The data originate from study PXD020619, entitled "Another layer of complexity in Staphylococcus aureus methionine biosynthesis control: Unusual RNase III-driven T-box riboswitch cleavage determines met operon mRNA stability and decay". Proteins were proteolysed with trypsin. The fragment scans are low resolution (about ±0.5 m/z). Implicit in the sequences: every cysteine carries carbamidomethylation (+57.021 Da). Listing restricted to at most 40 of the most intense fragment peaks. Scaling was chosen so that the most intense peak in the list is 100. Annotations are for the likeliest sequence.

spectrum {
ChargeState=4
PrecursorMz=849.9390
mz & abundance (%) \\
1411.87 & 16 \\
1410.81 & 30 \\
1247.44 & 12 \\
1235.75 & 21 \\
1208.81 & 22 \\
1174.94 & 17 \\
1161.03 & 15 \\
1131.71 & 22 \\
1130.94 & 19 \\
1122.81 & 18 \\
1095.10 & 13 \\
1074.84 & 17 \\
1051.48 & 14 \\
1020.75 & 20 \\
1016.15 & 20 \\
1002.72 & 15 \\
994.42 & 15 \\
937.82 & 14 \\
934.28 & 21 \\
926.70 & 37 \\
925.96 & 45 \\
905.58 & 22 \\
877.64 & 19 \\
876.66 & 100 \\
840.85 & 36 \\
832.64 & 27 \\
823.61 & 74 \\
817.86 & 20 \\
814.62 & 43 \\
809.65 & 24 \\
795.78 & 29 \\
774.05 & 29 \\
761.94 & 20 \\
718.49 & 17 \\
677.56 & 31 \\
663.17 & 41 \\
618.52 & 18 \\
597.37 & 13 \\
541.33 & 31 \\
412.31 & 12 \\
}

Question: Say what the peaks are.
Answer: y3 at 412.31, y4 at 541.33, b5 at 597.37, y10²⁺ at 618.52, y18³⁺ at 663.17, y5 at 677.56, y12²⁺ at 718.49, y13²⁺ at 761.94, b14²⁺ at 774.05, b15-H2O²⁺ at 814.62, b7 or b15²⁺ at 823.61, y15²⁺ at 840.85, y16²⁺ at 876.66, y7 at 905.58, y17²⁺ at 925.96, y26³⁺ at 934.28, y18²⁺ at 994.42, y8-H2O at 1002.72, b20-H2O²⁺ at 1016.15, y8 at 1020.75, y19²⁺ at 1051.48, y20²⁺ at 1095.10, y21²⁺ at 1130.94, y9-NH3 at 1131.71, b11 at 1208.81, y10 at 1235.75, b13 at 1410.81, b13 iso1 at 1411.87

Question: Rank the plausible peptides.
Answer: SETIR(+10)PELSNASDK(+8)VASASSLSQDEVK(+8)ELNR(+10) - very strong, 99%

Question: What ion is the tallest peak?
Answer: The peak at m/z 876.66 belongs to y16²⁺, i.e. the last 16 residues (ASASSLSQDEVKELNR), charge 2+.

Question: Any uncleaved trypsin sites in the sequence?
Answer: No, none.